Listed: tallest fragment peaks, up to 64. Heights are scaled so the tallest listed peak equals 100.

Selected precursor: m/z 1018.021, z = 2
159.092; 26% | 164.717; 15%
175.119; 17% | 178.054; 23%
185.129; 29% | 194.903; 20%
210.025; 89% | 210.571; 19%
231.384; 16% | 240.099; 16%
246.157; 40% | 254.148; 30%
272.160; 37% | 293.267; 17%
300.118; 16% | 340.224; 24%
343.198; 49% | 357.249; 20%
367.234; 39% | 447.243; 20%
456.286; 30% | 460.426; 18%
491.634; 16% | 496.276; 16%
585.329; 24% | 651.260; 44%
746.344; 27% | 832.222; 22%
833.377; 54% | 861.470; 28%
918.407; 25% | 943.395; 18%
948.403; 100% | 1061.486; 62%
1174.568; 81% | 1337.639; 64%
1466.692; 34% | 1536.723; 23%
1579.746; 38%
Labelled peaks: y1 +R at 175.119; y2 +A at 246.157; y7 at 746.344; y8 +S at 833.377; y9 +D at 948.403; y10 +L at 1061.486; y11 +L at 1174.568; y12 +Y at 1337.639; y13 +E at 1466.692; y14 +L at 1579.746; b2 +IA at 185.129; b3 +S at 272.160; b5 +LA at 456.286; b8 +LEY at 861.470; b3-H2O at 254.148; b4-H2O at 367.234; int. ASLA at 343.198
Putative IDs:
  IASLALEYLLDSNAGEEAR (confidence 99%)
Modified residues: none
Monoisotopic mass: 2034.0269 Da
Intensity explained: 59%
From protein: Uncharacterized protein (LtaPh_1507700, A0A640KDV4)
Location: 315-333

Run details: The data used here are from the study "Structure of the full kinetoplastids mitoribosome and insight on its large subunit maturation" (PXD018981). Species in the dataset: Leishmania tarentolae and Trypanosoma cruzi cruzi. For digestion, trypsin was used. The instrument in this experiment was Q Exactive.